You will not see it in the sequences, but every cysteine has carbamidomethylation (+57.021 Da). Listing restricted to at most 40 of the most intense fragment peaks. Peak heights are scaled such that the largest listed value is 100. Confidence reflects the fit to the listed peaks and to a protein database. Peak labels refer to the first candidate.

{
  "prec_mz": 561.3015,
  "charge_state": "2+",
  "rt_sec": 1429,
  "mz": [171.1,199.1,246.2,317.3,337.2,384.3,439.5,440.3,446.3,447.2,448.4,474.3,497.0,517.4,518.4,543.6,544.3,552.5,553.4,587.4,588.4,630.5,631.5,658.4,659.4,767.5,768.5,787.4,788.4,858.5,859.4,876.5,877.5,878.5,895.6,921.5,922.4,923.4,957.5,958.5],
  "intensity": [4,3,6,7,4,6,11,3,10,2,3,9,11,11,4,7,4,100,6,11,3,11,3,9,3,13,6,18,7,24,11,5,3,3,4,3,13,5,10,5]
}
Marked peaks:
199.1	a2
246.2	y2
317.3	y3
337.2	b3-H2O
384.3	y7++
439.5	y8-H2O++
446.3	y4
447.2	y4 isotope
448.4	y8++
474.3	b4-H2O
497.0	y9++
517.4	y5
518.4	y5 isotope
552.5	precursor-H2O++
587.4	b5-H2O
630.5	y6
631.5	y6 isotope
658.4	b6-H2O
767.5	y7
768.5	y7 isotope
787.4	b7-H2O
858.5	b8-H2O
876.5	b8
878.5	y8-NH3
895.6	y8
957.5	b9-H2O
Sequence: EPQHLAEAVK
Conf.: 99%
Mods: none | Mass error: +0.7 ppm | Explained intensity: 80% | Backbone bonds with an ion: 8 of 9

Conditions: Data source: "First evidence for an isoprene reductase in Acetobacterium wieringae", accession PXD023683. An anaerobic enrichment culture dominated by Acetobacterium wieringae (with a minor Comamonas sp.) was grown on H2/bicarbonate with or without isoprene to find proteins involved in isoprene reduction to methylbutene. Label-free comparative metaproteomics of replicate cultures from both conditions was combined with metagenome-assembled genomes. The proteins were cleaved with trypsin. Spectra from Orbitrap Fusion Lumos, fragmentation method HCD. Fragment tolerance: 0.5 m/z.